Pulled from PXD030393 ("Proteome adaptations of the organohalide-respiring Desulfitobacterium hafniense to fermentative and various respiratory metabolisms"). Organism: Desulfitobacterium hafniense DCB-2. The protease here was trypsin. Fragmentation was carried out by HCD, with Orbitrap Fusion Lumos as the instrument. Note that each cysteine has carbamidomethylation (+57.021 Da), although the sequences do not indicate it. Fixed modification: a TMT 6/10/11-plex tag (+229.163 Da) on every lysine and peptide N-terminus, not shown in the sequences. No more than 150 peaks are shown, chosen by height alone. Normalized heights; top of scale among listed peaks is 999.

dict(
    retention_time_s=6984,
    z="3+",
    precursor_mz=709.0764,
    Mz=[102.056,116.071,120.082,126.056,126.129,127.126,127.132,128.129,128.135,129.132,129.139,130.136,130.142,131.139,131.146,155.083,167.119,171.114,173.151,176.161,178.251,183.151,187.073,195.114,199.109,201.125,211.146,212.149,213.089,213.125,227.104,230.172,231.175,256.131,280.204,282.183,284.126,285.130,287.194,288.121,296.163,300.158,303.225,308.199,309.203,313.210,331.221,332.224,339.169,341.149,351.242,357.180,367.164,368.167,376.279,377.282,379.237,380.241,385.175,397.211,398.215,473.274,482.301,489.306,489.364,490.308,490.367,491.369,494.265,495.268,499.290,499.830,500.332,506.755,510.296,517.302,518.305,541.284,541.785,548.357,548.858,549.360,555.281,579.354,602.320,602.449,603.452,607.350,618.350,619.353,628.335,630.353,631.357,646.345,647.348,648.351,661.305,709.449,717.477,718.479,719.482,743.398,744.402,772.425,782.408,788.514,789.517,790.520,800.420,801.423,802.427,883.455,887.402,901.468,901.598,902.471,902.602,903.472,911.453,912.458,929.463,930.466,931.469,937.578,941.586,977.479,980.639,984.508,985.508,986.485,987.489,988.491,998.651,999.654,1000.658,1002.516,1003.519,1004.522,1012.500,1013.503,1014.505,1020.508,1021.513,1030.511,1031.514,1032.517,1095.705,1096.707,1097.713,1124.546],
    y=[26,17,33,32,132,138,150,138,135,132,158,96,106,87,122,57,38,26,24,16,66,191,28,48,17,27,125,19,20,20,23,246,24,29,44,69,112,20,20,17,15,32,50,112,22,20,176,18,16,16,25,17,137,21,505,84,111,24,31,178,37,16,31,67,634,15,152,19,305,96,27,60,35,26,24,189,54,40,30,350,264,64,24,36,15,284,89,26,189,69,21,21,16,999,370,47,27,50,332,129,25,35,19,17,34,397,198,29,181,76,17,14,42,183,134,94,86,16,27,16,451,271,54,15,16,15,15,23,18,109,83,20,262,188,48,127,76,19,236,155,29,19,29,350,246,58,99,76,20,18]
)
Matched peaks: 646.345 (b3), 489.364 (y2), 376.279 (y1), 929.463 (b6), 788.514 (y5), 647.348 (b3 M+1), 1030.511 (b7), 548.357 (y8++), 717.477 (y4), 494.265 (PPLAD internal), 602.449 (y3), 930.466 (b6 M+1), 548.858 (y8++ M+1), 998.651 (y7), 230.172 (intact tag), 1031.514 (b7 M+1), 1012.500 (b7-H2O), 789.517 (y5 M+1), 183.151 (PL-CO internal), 618.350 (a3), 517.302 (b2), 999.654 (y7 M+1), 901.468 (a6), 800.420 (b5), 397.211 (PLAD internal), 331.221 (b1), 129.139 (tag reporter), 1013.503 (b7-H2O M+1), 490.367 (y2 M+1), 127.132 (tag reporter), 127.126 (tag reporter), 128.129 (tag reporter), 128.135 (tag reporter), 901.598 (y6), 126.129 (tag reporter), 129.132 (tag reporter), 718.479 (y4 M+1), 1002.516 (a7), 211.146 (PL internal), 131.146 (tag reporter), 284.126 (EPG internal), 308.199 (PPL internal), 379.237 (PPLA internal), 130.142 (tag reporter), 1095.705 (y8), 130.136 (tag reporter), 495.268 (PPLAD internal M+1), 902.471 (a6 M+1), 603.452 (y3 M+1), 131.139 (tag reporter), 902.602 (y6 M+1), 377.282 (y1 M+1), 1003.519 (a7 M+1), 1096.707 (y8 M+1), 801.423 (b5 M+1), 619.353 (a3 M+1), 282.183 (PLA internal), 489.306 (a2), 549.360 (y8++ M+2), 499.830 (y7++), 1032.517 (b7 M+2), 155.083 (PG internal), 518.305 (b2 M+1), 931.469 (b6 M+2), 303.225 (a1), 1000.658 (y7 M+2), 195.114 (PP internal), 648.351 (b3 M+2), 167.119 (PP-CO internal), 398.215 (PLAD internal M+1), 743.398 (b4), 500.332 (y7++ M+1), 782.408 (b5-H2O), 300.158 (LAD internal), 385.175 (PGET internal), 1014.505 (b7-H2O M+2), 790.520 (y5 M+2), 187.073 (GE internal), 911.453 (b6-H2O), 499.290 (b2-H2O), 607.350 (PPLADI internal), 171.114 (TP-CO internal), 102.056 (Imm-E), 719.482 (y4 M+2), 510.296 (PLADI internal), 231.175 (intact tag M+1), 380.241 (PPLA internal M+1), 227.104 (EP internal), 309.203 (PPL internal M+1), 628.335 (b3-H2O), 285.130 (EPG internal M+1), 1097.713 (y8 M+2), 491.369 (y2 M+2), 1004.522 (a7 M+2), 744.402 (b4 M+1), 212.149 (PL internal M+1), 332.224 (b1 M+1), 288.121 (GET internal), 802.427 (b5 M+2), 772.425 (a5), 199.109 (TP internal), 912.458 (b6-H2O M+1), 903.472 (a6 M+2), 490.308 (a2 M+1), 296.163 (TPP internal), 980.639 (y7-H2O)
Potential peptides: {"TWEPGETPPLADILK": "confident"}
Modifications: only the fixed ones | Theoretical neutral mass: 2124.1873 Da | Share of listed intensity explained: 91% | Backbone bonds with an ion: 14 of 14 | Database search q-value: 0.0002 | Source protein: Uncharacterized protein (Dhaf_4669, B8FXR5) | Position in protein: 22-36 | Taxon: Desulfitobacterium hafniense | Precursor neutral mass: 2124.207 Da | Residues the ladder does not order: none